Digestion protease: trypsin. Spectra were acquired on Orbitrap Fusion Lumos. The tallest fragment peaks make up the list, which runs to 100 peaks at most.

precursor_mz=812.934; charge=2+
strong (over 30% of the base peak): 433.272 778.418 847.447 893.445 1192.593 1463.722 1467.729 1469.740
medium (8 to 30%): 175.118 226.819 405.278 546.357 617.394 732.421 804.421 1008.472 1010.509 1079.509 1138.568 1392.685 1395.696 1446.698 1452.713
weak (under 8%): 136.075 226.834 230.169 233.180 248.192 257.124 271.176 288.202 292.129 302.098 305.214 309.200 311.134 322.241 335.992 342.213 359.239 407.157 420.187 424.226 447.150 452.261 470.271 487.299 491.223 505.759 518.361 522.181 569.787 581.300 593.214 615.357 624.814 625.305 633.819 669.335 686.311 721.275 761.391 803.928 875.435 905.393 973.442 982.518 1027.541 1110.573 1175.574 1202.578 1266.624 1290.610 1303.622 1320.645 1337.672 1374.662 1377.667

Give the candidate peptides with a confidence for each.
(tmtpro)-QIADDYQQALR, probability 0.99

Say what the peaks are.
* 136.075 = imm Y
* 175.118 = y1
* 257.124 = internal QQ
* 271.176 = y2-NH3
* 288.202 = y2
* 292.129 = internal YQ
* 302.098 = internal ADD
* 305.214 = cleaved tag
* 342.213 = y3-NH3
* 359.239 = y3
* 405.278 = a1
* 407.157 = internal DYQ
* 420.187 = internal YQQ
* 433.272 = b1
* 470.271 = y4-NH3
* 487.299 = y4
* 491.223 = internal YQQA
* 518.361 = a2
* 522.181 = internal DDYQ
* 546.357 = b2
* 615.357 = y5
* 617.394 = b3
* 732.421 = b4
* 761.391 = y6-NH3
* 778.418 = y6
* 803.928 = precursor-H2O++
* 804.421 = precursor-NH3++
* 847.447 = b5
* 875.435 = y7-H2O
* 893.445 = y7
* 982.518 = a6
* 1008.472 = y8
* 1010.509 = b6
* 1079.509 = y9
* 1110.573 = a7
* 1138.568 = b7
* 1175.574 = y10-NH3
* 1192.593 = y10
* 1266.624 = b8
* 1320.645 = b9-NH3
* 1337.672 = b9